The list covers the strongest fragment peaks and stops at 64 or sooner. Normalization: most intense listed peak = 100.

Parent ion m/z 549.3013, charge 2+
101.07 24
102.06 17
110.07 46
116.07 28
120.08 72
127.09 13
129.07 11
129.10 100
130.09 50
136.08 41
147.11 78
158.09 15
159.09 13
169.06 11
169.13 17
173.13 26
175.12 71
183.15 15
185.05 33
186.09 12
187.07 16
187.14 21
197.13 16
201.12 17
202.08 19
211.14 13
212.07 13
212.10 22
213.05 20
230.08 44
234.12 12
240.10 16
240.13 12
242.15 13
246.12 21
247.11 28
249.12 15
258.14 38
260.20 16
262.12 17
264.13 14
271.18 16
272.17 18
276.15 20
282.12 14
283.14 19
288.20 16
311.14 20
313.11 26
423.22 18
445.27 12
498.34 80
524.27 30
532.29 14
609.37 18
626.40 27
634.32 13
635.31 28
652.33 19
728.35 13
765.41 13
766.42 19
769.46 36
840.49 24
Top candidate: EGAAE[Methyl]QPILR
Assignment confidence: 90%
Next best: n/a
Chemical formula: C47H80N14O16; Calculated mass: 1096.5877 Da; Mass error: +0.3 ppm; Cleavages seen: 7 of 9; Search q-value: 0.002; Protein: Cyanovirin-N homolog (NCU05495, Q7S6U4); Position in protein: 70-79; Taxon: Neurospora crassa; Residues whose order the peaks leave open: E1-G2, P7-I8
Labelled peaks:
m/z 498.34: y4
m/z 175.12: y1
m/z 769.46: y6
m/z 626.40: y5
m/z 840.49: y7
m/z 101.07: immonium Q
m/z 311.14: b4-H2O
m/z 609.37: y5-NH3
m/z 102.06: a1
m/z 240.10: b3-H2O
m/z 271.18: y2-NH3
m/z 187.07: b2
m/z 288.20: y2
m/z 158.09: y1-NH3
m/z 169.06: b2-H2O

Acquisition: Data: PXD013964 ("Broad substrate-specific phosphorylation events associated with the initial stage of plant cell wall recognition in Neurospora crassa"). organism=Neurospora crassa. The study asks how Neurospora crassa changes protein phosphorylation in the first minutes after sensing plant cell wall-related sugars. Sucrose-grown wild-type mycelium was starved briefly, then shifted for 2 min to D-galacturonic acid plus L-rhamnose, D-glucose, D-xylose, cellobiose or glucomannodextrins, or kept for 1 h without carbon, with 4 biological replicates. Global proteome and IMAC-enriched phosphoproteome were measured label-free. The proteins underwent trypsin digestion. Run on Q Exactive.